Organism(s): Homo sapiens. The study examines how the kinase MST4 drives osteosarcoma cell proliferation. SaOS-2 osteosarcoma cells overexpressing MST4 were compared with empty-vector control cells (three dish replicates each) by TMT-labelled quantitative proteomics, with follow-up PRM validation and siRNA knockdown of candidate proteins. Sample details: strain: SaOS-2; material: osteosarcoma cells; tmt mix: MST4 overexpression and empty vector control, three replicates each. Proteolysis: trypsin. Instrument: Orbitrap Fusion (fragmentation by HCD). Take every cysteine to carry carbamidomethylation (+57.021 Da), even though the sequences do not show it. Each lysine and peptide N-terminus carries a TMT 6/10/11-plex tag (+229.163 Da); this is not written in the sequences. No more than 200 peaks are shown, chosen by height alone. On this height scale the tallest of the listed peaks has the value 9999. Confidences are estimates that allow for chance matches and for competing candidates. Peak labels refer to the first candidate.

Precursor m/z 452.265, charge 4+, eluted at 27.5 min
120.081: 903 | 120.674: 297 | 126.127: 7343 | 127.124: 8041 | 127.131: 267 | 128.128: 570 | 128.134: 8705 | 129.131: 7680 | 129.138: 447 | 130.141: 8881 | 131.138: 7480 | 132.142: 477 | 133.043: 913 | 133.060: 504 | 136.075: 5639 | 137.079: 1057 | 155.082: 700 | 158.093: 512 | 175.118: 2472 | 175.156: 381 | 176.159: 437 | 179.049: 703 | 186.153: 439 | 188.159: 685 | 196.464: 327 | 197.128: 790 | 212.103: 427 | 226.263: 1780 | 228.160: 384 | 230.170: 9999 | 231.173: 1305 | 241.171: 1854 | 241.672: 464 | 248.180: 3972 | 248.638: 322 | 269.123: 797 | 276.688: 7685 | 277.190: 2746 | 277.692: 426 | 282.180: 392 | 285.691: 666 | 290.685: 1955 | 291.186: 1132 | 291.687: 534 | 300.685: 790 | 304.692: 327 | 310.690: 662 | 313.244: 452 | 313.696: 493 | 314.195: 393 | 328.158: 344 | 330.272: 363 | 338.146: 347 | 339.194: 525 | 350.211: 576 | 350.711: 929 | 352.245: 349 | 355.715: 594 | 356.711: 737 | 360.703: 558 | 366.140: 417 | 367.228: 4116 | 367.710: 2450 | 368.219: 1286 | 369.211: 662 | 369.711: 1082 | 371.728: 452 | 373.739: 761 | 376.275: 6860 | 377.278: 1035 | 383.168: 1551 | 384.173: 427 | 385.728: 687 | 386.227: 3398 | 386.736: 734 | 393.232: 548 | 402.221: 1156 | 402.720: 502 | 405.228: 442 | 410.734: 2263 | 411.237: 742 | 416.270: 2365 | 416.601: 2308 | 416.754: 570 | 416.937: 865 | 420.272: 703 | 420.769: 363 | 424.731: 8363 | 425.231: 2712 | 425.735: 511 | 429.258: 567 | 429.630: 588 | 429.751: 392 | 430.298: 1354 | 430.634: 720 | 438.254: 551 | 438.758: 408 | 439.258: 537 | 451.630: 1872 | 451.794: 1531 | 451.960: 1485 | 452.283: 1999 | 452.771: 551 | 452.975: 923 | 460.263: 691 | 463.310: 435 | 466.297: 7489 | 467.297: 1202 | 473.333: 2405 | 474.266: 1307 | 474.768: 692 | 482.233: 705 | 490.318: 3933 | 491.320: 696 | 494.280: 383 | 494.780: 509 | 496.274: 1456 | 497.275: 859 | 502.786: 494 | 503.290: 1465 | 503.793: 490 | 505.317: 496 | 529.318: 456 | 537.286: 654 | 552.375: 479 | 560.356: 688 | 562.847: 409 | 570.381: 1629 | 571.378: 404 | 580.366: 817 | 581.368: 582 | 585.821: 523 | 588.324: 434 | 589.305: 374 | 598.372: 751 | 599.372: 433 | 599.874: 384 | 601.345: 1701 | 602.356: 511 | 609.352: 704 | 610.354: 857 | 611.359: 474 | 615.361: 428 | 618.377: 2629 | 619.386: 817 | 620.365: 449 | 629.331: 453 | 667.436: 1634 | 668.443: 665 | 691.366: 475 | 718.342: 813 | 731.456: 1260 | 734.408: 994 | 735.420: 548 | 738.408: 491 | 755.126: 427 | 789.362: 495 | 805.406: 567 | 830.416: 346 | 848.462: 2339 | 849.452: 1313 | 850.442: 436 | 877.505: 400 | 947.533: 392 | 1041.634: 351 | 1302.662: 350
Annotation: y1 +K = 376.275; y2 +N = 490.318; y3 +Q = 618.377; y4 +I = 731.456; b1 +H = 367.228; b2 +V = 466.297; b3 2+ +P = 282.180; b4 +G = 620.365; b4 2+ = 310.690; b6 +GG = 734.408; b6 2+ = 367.710; b7 +N = 848.462; b7 2+ = 424.731; b8 +V = 947.533; b8 2+ = 474.266; y3-NH3 = 601.345; b4-H2O = 602.356; int PGG = 212.103; int PGGG = 269.123; int PGGGN = 383.168; int PGGGNV = 482.233; whole tag = 230.170; tag reporter = 126.127; tag reporter = 127.124; tag reporter = 127.131; tag reporter = 128.128; tag reporter = 128.134; tag reporter = 129.131; tag reporter = 129.138; tag reporter = 130.141; tag reporter = 131.138; tag reporter 13C = 132.142; whole tag 13C = 231.173; y1 13C = 377.278; int PGGGN 13C = 384.173; b7 2+ 13C = 425.231; b7 2+ 13C2 = 425.735; b2 13C = 467.297; b8 2+ 13C = 474.768; y2 13C = 491.320; y3 13C = 619.386
Top candidate: HVPGGGNVQIQNK
Match confidence: 99%
Formula: C73[13C]8H134N22[15N]2O22
Matched intensity: 51%
Bonds covered: 11 of 12
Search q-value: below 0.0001
Source protein: Microtubule-associated protein 4 (MAP4, P27816)
Species: Homo sapiens
Observed mass: 1805.031 Da
Residues whose order the peaks leave open: none